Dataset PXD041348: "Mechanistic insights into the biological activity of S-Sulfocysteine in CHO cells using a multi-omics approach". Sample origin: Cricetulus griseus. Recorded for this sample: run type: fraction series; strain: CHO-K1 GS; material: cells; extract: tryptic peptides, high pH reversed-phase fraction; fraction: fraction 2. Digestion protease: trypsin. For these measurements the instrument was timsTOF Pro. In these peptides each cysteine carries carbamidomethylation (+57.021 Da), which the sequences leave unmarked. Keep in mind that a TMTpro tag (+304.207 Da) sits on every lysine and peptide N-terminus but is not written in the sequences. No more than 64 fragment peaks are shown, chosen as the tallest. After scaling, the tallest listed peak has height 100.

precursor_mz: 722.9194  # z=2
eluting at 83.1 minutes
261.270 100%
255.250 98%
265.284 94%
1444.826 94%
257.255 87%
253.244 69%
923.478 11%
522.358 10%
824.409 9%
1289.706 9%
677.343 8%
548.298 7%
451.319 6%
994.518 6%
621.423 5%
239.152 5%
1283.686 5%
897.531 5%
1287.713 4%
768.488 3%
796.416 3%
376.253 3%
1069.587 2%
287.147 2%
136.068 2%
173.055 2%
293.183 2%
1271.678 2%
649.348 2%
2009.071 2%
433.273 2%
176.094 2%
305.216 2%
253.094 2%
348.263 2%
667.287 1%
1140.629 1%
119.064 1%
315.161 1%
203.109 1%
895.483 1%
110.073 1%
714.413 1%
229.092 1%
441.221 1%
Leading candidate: AGDEFVAK
Match confidence: strong
PTMs: only the fixed ones | Elemental formula: C53[13C]14H107N11[15N]4O19 | Calculated mass: 1443.8219 Da | Intensity explained: 27% | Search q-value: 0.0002
Fragment matches: cleaved tag 305.216 | a1 348.263 | b1 376.253 | b2 433.273 | y1 451.319 | y2 522.358 | b3 548.298 | y3 621.423 | a4 649.348 | b4 677.343 | p-NH3(2+) 714.413 | y4 768.488 | a5 796.416 | b5 824.409 | a6 895.483 | y5 897.531 | b6 923.478 | b7 994.518 | y7 1069.587 | p 1444.826